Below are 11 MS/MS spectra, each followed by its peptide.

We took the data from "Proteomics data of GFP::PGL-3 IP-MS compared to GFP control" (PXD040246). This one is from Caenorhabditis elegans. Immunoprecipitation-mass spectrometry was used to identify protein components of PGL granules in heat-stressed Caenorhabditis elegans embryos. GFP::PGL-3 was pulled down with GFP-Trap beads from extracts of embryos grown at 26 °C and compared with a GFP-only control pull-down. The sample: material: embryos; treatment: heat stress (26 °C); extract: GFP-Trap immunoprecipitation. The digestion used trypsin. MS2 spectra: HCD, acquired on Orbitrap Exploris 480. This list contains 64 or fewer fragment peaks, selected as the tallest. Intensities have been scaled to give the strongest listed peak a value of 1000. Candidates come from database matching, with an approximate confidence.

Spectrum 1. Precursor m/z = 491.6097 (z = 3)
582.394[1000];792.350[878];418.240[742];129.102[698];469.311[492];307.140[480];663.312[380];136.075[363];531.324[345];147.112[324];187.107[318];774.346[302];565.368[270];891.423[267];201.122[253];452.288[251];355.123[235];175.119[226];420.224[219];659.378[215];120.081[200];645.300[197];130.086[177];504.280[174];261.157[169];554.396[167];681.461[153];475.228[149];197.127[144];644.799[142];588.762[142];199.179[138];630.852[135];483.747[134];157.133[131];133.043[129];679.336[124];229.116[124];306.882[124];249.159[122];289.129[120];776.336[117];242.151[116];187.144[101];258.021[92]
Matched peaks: 147.112 (y1 +K), 307.140 (y2 +C(+57.02)), 420.224 (y3 +L), 663.312 (y5 +DQ), 792.350 (y6 +E), 891.423 (y7 +V), 469.311 (b4), 582.394 (b5 +I), 681.461 (b6 +V), 129.102 (y1-H2O), 130.086 (y1-NH3), 289.129 (y2-H2O), 645.300 (y5-H2O), 774.346 (y6-H2O), 452.288 (b4-NH3), 565.368 (b5-NH3), 554.396 (a5), 201.122 (internal-VE-CO), 229.116 (internal-VE), 242.151 (internal-QI), 133.043 (C(cam) immonium)
Likeliest peptide: KLVQIVEDQLC(+57.02)K
Posterior probability: 99%
Theoretical neutral mass: 1471.8069 Da; Organism: Caenorhabditis elegans

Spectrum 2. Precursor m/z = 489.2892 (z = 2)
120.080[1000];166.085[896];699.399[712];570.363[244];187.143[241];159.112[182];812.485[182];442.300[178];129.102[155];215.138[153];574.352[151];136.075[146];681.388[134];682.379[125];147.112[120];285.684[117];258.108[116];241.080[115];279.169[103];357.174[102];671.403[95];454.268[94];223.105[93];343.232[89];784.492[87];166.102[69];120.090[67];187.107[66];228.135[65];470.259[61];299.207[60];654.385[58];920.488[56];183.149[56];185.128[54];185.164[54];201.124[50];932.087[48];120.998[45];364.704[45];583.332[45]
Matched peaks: 166.085 (y1 +F), 279.169 (y2 +I), 343.232 (b3 +KTI), 442.300 (b4 +V), 570.363 (b5 +Q), 285.684 (b5^2), 699.399 (b6 +E), 812.485 (b7 +I), 681.388 (b6-H2O), 682.379 (b6-NH3), 671.403 (a6), 784.492 (a7), 187.143 (internal-TI-CO), 215.138 (internal-TI), 228.135 (internal-VQ), 258.108 (internal-QE), 357.174 (internal-VQE), 470.259 (internal-IVQE), 120.080 (F immonium)
Likeliest peptide: KTIVQEIF
Posterior probability: 99%
Theoretical neutral mass: 976.5593 Da; Organism: Caenorhabditis elegans

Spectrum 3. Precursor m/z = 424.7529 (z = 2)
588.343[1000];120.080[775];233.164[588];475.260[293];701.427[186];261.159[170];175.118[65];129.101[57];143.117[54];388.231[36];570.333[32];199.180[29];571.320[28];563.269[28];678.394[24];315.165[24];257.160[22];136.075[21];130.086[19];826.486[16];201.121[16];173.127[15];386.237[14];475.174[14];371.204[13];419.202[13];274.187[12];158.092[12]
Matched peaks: 175.118 (y1 +R), 274.187 (y2 +V), 388.231 (y3 +N), 475.260 (y4 +S), 588.343 (y5 +L), 701.427 (y6 +L), 261.159 (b2 +FL), 158.092 (y1-NH3), 257.160 (y2-NH3), 371.204 (y3-NH3), 570.333 (y5-H2O), 571.320 (y5-NH3), 233.164 (a2), 173.127 (internal-LS-CO), 201.121 (internal-LS), 315.165 (internal-LSN), 120.080 (F immonium)
Likeliest peptide: FLLSNVR
Posterior probability: 95%
Theoretical neutral mass: 847.4916 Da

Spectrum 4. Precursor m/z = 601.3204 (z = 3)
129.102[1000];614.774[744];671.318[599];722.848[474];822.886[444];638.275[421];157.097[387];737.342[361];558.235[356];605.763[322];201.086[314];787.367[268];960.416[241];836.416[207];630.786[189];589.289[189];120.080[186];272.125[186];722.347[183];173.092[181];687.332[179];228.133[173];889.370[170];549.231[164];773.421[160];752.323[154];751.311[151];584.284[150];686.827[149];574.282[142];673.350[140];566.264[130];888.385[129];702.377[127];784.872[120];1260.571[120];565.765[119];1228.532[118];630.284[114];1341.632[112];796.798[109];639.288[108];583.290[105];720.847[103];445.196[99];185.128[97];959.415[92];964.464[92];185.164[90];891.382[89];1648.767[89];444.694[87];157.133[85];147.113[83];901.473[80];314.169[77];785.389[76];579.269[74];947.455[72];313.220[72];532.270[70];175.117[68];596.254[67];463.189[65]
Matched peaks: 175.117 (y1 +R), 532.270 (y4 +DEI), 589.289 (y5 +G), 702.377 (y6 +L), 313.220 (b3 +KAI), 901.473 (b8)
Likeliest peptide: KAILM(+15.99)QEAQALGDEIR
Posterior probability: 90%
Theoretical neutral mass: 1800.9404 Da; Organism: Caenorhabditis elegans

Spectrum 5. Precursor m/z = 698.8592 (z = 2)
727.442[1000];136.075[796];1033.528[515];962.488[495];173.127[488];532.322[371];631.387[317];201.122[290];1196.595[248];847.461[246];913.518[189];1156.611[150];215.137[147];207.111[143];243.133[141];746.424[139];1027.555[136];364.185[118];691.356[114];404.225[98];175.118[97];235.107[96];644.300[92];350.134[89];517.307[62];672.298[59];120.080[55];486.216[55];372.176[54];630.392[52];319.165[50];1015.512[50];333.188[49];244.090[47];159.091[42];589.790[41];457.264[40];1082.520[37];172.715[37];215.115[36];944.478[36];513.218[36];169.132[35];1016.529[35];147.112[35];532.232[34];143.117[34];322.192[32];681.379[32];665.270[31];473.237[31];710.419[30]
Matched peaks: 175.118 (y1 +R), 322.192 (y2 +F), 532.322 (y4 +PL), 631.387 (y5 +V), 746.424 (y6 +D), 847.461 (y7 +T), 962.488 (y8 +D), 1033.528 (y9 +A), 1196.595 (y10 +Y), 201.122 (b2 +SL), 364.185 (b3 +Y), 944.478 (y8-H2O), 473.237 (y8-NH3^2), 1015.512 (y9-H2O), 589.790 (y10-H2O^2), 532.232 (b5-H2O), 173.127 (a2), 207.111 (internal-YA-CO), 235.107 (internal-YA), 350.134 (internal-YAD), 120.080 (F immonium), 136.075 (Y immonium)
Likeliest peptide: SLYADTDVPLFR
Posterior probability: 99%
Theoretical neutral mass: 1395.7034 Da; Organism: Caenorhabditis elegans

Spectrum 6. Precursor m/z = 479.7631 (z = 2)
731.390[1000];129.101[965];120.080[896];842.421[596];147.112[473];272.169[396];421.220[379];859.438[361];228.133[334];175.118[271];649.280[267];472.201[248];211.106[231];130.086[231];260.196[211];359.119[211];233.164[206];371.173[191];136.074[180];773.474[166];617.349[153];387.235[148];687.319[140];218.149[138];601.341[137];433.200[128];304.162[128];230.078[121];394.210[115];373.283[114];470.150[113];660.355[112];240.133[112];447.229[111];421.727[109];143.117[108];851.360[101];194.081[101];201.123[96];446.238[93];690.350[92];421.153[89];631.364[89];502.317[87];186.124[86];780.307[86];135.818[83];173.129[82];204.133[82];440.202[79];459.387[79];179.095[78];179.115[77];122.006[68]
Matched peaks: 147.112 (y1 +K), 260.196 (y2 +L), 373.283 (y3 +L), 502.317 (y4 +E), 617.349 (y5 +D), 731.390 (y6 +N), 859.438 (y7 +Q), 228.133 (b2 +VQ), 129.101 (y1-H2O), 130.086 (y1-NH3), 842.421 (y7-NH3), 421.220 (y7-H2O^2), 211.106 (b2-NH3), 359.119 (internal-NDE), 472.201 (internal-NDEL)
Likeliest peptide: VQNDELLK
Posterior probability: 99%
Theoretical neutral mass: 957.5131 Da; Organism: Caenorhabditis elegans

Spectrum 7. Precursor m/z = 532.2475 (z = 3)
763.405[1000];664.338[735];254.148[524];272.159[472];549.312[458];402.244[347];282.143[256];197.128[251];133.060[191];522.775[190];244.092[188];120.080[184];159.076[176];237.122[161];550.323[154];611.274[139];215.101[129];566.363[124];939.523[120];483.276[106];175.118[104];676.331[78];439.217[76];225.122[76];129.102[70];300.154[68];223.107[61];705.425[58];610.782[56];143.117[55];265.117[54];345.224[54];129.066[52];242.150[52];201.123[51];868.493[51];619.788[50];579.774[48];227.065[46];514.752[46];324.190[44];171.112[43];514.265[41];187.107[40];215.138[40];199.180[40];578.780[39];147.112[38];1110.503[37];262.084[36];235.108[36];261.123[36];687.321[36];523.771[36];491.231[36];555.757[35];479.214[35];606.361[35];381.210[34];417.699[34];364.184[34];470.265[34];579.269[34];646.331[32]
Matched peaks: 147.112 (y1 +K), 687.321 (y6), 417.699 (y7^2 +F), 491.231 (y8^2 +F), 1110.503 (y9 +E), 555.757 (y9^2), 619.788 (y10^2 +Q), 676.331 (y11^2 +I), 244.092 (b2 +DQ), 129.102 (y1-H2O), 187.107 (y2-NH3), 610.782 (y10-H2O^2), 611.274 (y10-NH3^2), 227.065 (b2-NH3), 120.080 (F immonium)
Likeliest peptide: DQIQEFFHQAM(+15.99)GK
Posterior probability: 90%
Theoretical neutral mass: 1593.7246 Da; Organism: Caenorhabditis elegans

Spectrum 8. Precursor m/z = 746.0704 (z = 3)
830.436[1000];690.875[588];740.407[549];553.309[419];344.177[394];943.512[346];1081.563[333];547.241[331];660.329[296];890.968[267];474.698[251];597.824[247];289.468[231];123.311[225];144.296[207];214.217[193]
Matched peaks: 553.309 (y5), 1081.563 (y10), 597.824 (y11^2 +I), 690.875 (y13^2 +SV), 740.407 (y14^2 +V), 344.177 (b3 +ITE), 890.968 (b16^2)
Likeliest peptide: ITELNWVSVITDSPKPPPSR
Posterior probability: 90%
Theoretical neutral mass: 2235.1899 Da; Organism: Caenorhabditis elegans

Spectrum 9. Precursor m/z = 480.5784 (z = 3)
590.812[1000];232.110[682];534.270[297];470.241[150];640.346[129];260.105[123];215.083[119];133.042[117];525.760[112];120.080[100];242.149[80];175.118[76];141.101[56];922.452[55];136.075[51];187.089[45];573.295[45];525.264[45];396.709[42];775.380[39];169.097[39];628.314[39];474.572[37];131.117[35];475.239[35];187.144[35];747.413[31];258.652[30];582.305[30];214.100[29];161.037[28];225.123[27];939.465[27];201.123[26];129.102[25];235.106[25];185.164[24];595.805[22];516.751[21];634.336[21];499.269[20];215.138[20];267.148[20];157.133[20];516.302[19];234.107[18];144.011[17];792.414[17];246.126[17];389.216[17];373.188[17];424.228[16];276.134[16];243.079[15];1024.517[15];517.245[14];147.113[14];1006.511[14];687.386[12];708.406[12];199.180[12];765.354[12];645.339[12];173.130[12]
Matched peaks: 175.118 (y1 +R), 516.302 (y4 +ANR), 258.652 (y4^2), 645.339 (y5 +E), 792.414 (y6 +F), 396.709 (y6^2), 939.465 (y7 +F), 470.241 (y7^2), 534.270 (y8^2 +Q), 590.812 (y9^2 +L), 640.346 (y10^2 +V), 260.105 (b2 +C(+57.02)V), 373.188 (b3 +L), 499.269 (y4-NH3), 628.314 (y5-NH3), 775.380 (y6-NH3), 922.452 (y7-NH3), 525.264 (y8-H2O^2), 525.760 (y8-NH3^2), 582.305 (y9-NH3^2), 133.042 (a1), 232.110 (a2), 474.572 (prec-H2O^3), 242.149 (internal-LQ), 276.134 (internal-QF), 389.216 (internal-LQF), 120.080 (F immonium)
Likeliest peptide: C(+57.02)VLQFFEANRR
Posterior probability: 99%
Theoretical neutral mass: 1438.7140 Da; Organism: Caenorhabditis elegans

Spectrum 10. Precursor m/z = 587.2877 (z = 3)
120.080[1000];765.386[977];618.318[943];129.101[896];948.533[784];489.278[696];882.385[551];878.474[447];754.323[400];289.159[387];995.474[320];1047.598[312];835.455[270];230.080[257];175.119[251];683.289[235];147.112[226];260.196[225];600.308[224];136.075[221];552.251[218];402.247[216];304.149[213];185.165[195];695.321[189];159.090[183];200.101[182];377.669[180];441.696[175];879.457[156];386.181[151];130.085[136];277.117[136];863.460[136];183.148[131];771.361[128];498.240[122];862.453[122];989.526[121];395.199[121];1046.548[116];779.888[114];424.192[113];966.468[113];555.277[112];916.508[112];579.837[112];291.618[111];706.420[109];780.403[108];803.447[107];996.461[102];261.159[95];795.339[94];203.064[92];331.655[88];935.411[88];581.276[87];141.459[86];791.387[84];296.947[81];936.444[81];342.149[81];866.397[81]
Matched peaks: 175.119 (y1 +R), 289.159 (y3 +GG), 402.247 (y4 +L), 489.278 (y5 +S), 618.318 (y6 +E), 765.386 (y7 +F), 878.474 (y8 +L), 424.192 (b4), 552.251 (b5 +Q), 683.289 (b6 +M), 342.149 (b6^2), 754.323 (b7 +A), 377.669 (b7^2), 882.385 (b8 +Q), 441.696 (b8^2), 995.474 (b9 +L), 498.240 (b9^2), 600.308 (y6-H2O), 581.276 (prec-H2O^3), 200.101 (internal-AQ), 261.159 (internal-LF), 277.117 (internal-FE), 120.080 (F immonium)
Likeliest peptide: ASHQQMAQLFESLGGR
Posterior probability: 99%
Theoretical neutral mass: 1758.8472 Da; Organism: Caenorhabditis elegans

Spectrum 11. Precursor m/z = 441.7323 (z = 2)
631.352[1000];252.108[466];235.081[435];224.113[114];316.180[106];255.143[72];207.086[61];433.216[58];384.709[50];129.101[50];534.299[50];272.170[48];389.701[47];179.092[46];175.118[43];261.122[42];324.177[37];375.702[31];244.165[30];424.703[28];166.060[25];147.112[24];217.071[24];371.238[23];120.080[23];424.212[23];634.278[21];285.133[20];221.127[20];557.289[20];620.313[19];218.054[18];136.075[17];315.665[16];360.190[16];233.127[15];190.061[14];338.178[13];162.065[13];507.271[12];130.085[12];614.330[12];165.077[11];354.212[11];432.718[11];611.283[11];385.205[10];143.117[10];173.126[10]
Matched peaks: 175.118 (y1 +R), 272.170 (y2 +P), 371.238 (y3 +V), 534.299 (y4 +Y), 631.352 (y5 +P), 316.180 (y5^2), 384.709 (y6^2 +H), 252.108 (b2 +NH), 611.283 (b5 +PYV), 255.143 (y2-NH3), 354.212 (y3-NH3), 614.330 (y5-NH3), 235.081 (b2-NH3), 224.113 (a2), 433.216 (prec-NH3^2), 233.127 (internal-PY-CO), 261.122 (internal-PY), 360.190 (internal-PYV), 136.075 (Y immonium)
Likeliest peptide: NHPYVPR
Posterior probability: 99%
Theoretical neutral mass: 881.4508 Da; Organism: Caenorhabditis elegans